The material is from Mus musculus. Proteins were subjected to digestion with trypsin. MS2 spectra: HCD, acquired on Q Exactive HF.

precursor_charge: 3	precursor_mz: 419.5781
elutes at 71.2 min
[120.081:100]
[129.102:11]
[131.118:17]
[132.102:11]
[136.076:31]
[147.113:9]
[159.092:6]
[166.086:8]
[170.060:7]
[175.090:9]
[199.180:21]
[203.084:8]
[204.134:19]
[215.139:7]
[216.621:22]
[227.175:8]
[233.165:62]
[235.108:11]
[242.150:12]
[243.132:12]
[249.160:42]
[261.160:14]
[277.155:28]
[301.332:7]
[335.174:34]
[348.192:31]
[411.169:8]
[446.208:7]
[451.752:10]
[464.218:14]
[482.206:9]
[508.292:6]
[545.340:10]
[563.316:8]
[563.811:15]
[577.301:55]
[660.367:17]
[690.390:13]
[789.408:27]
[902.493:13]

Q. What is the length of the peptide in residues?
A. Residues: 10.

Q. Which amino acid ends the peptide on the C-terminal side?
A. K (lysine).

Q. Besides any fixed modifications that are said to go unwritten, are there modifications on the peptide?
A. No, none.

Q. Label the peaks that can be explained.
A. 789.408: y6+, 660.367: y5+, 563.811: y9-NH3++, 902.493: y7+, 242.150: b2+, 129.102: y1-H2O+, 451.752: y7++, 545.340: y4+, 147.113: y1+, 563.316: y9-H2O++, 508.292: y8++

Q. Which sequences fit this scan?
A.
* LQLLEDLERK (confidence 99%)

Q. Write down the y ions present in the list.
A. y1, y4, y5, y6, y7 and y8.

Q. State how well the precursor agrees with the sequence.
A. The calculated m/z equals 419.5785; accordingly, the error equals -0.9 ppm.